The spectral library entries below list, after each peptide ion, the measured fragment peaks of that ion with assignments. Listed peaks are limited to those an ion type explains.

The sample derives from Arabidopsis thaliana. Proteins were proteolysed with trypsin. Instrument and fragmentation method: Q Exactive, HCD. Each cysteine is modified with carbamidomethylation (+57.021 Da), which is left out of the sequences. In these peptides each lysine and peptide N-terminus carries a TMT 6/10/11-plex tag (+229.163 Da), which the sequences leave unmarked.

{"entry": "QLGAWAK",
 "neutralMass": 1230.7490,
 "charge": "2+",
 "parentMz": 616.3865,
 "msms": [[159.094, 0.061, "imm(W)"], [230.173, 1.000, "intact tag"], [330.238, 0.189, "a1"], [358.233, 0.453, "b1"], [376.281, 0.470, "y1"], [443.323, 0.046, "a2"], [447.319, 0.213, "y2"], [471.320, 0.110, "b2"], [528.343, 0.115, "b3"], [529.338, 0.079, "b3 isotope"], [571.386, 0.047, "a4"], [599.385, 0.171, "b4"], [633.401, 0.108, "y3"], [704.439, 0.055, "y4"], [761.463, 0.095, "y5"], [785.457, 0.051, "b5"], [856.499, 0.037, "b6"]]}
Match confidence: 99%

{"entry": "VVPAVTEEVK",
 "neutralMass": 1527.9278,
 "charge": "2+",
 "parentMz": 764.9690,
 "msms": [[141.102, 0.031, "int. PA-CO"], [169.096, 0.096, "int. PA"], [230.169, 0.847, "intact tag"], [268.164, 0.093, "int. VPA"], [301.242, 0.393, "a1"], [329.237, 1.000, "b1"], [369.213, 0.025, "int. PAVT"], [376.274, 0.301, "y1"], [400.310, 0.165, "a2"], [428.305, 0.754, "b2"], [475.342, 0.189, "y2"], [498.253, 0.033, "int. PAVTE"], [551.318, 0.025, "y8++"], [568.402, 0.027, "a4"], [596.394, 0.110, "b4"], [597.407, 0.030, "b4 isotope"], [604.384, 0.141, "y3"], [627.295, 0.074, "int. PAVTEE"], [667.466, 0.037, "a5"], [695.463, 0.091, "b5"], [716.396, 0.052, "y4-NH3"], [733.426, 0.089, "y4"], [796.501, 0.030, "b6"], [834.474, 0.226, "y5"], [925.547, 0.050, "b7"], [926.563, 0.023, "b7 isotope"], [933.540, 0.089, "y6"], [1004.574, 0.056, "y7"], [1054.600, 0.080, "b8"], [1083.626, 0.040, "y8-H2O"], [1101.630, 0.673, "y8"], [1153.653, 0.040, "b9"], [1200.699, 0.154, "y9"]]}
Match confidence: 99%

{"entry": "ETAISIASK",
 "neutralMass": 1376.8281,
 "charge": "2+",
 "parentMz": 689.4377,
 "msms": [[230.175, 1.000, "intact tag"], [331.224, 0.208, "a1"], [359.220, 0.358, "b1"], [376.284, 0.383, "y1"], [432.275, 0.081, "a2"], [460.270, 0.227, "b2"], [463.317, 0.320, "y2"], [503.314, 0.120, "a3"], [531.309, 0.619, "b3"], [534.356, 0.382, "y3"], [616.399, 0.105, "a4"], [644.396, 0.393, "b4"], [647.444, 0.159, "y4"], [680.427, 0.129, "prec-H2O++"], [713.416, 0.146, "b5-H2O"], [714.410, 0.050, "b5-H2O isotope"], [731.429, 0.376, "b5"], [734.478, 0.475, "y5"], [826.507, 0.131, "b6-H2O"], [844.516, 0.169, "b6"], [847.565, 0.180, "y6"], [915.551, 0.192, "b7"], [918.605, 0.113, "y7"], [919.596, 0.055, "y7 isotope"], [1002.586, 0.067, "b8"], [1019.649, 0.191, "y8"]]}
Match confidence: 99%